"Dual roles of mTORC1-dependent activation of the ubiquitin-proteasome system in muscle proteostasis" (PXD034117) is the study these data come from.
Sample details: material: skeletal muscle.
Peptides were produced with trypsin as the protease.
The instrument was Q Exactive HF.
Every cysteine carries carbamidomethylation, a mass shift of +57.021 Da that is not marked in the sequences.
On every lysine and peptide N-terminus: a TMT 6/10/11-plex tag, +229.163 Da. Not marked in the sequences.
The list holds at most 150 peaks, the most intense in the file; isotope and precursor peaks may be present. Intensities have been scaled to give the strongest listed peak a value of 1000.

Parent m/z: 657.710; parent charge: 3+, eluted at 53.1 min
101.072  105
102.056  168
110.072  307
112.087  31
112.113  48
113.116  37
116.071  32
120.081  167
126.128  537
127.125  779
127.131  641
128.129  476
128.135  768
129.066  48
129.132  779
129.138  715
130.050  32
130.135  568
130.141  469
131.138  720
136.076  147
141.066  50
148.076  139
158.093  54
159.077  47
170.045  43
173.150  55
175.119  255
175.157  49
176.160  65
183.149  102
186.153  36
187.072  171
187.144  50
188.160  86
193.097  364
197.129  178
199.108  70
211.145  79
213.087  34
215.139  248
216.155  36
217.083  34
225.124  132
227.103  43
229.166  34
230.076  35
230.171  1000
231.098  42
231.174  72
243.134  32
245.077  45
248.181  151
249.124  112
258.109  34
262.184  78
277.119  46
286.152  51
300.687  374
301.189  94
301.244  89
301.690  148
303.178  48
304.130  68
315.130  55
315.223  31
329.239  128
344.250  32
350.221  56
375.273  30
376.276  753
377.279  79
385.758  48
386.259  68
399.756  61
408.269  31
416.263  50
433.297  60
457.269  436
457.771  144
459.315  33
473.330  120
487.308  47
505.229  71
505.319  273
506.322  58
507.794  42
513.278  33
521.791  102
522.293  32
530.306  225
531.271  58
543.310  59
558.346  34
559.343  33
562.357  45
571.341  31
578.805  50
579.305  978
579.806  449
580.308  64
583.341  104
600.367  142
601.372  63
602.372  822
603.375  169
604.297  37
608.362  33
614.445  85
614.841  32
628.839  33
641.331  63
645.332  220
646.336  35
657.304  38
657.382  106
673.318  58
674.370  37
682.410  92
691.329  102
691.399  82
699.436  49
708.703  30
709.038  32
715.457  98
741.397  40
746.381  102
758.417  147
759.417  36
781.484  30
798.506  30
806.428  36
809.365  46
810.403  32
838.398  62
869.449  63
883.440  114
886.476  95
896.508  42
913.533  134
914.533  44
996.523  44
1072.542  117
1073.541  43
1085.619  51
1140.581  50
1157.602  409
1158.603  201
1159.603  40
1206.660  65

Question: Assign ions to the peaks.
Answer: 376.276 [y1 +K], 505.319 [y2 +E], 602.372 [y3 +P], 715.457 [y4 +L], 600.367 [b3 +RVD], 300.687 [b3++], 699.436 [b4 +V], 350.221 [b4++], 798.506 [b5 +V], 399.756 [b5++], 913.533 [b6 +D], 457.269 [b6++], 521.791 [b7++ +E], 1157.602 [b8 +D], 579.305 [b8++], 628.839 [b9++ +V], 487.308 [y2-H2O], 578.805 [y8-NH3++], 583.341 [b3-NH3], 682.410 [b4-NH3], 781.484 [b5-NH3], 896.508 [b6-NH3], 513.278 [b7-NH3++], 1140.581 [b8-NH3], 102.056 [Imm-E], 112.087 [Imm-R-NH3], 230.171 [whole tag], 126.128 [reporter], 127.125 [reporter], 127.131 [reporter], 128.129 [reporter], 128.135 [reporter], 129.132 [reporter], 129.138 [reporter], 130.135 [reporter], 130.141 [reporter], 131.138 [reporter], 231.174 [whole tag M+1], 301.189 [b3++ M+1], 377.279 [y1 M+1], 457.771 [b6++ M+1], 506.322 [y2 M+1], 522.293 [b7++ M+1], 579.806 [b8++ M+1], 580.308 [b8++ M+2], 601.372 [b3 M+1], 603.375 [y3 M+1], 914.533 [b6 M+1], 1158.603 [b8 M+1], 1159.603 [b8 M+2]

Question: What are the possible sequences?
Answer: RVDVVDEDVLPEK
Confidence: 99%
Other possibilities: none close

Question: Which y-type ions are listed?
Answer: y1, y2, y3 and y4.

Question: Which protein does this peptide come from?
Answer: Zinc finger protein 185 (Znf185, Q62394), residues 79 to 91; the same sequence is also encoded elsewhere (other genes: 1).